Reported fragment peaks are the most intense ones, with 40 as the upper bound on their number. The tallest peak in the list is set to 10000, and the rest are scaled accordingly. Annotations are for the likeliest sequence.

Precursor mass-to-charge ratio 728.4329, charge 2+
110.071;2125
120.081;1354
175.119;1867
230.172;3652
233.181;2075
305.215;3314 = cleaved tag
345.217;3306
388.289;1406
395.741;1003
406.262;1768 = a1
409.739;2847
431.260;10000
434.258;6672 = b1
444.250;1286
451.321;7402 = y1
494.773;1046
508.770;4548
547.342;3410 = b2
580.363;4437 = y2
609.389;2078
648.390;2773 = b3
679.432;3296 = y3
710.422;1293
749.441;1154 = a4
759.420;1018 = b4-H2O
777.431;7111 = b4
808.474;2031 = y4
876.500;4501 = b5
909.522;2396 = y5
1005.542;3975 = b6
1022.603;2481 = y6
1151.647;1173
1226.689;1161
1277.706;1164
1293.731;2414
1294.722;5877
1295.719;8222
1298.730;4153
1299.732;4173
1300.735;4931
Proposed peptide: (tmtpro)-ELTEVEK(tmtpro)
Reliability: 0.90
Could also be: (tmtpro)-EITEVEK(tmtpro), probability 0.05
The I/L forms fit the peaks equally well.
Monoisotopic mass: 1454.8478 Da | Error: +2.4 ppm | Matched intensity: 44% | Measured neutral mass: 1454.851 Da | Residues whose order the peaks leave open: none

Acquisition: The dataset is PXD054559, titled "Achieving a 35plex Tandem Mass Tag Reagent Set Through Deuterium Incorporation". Organism(s): Homo sapiens. The sample: material: cells. The proteins underwent trypsin digestion. Ion dissociation was performed by HCD.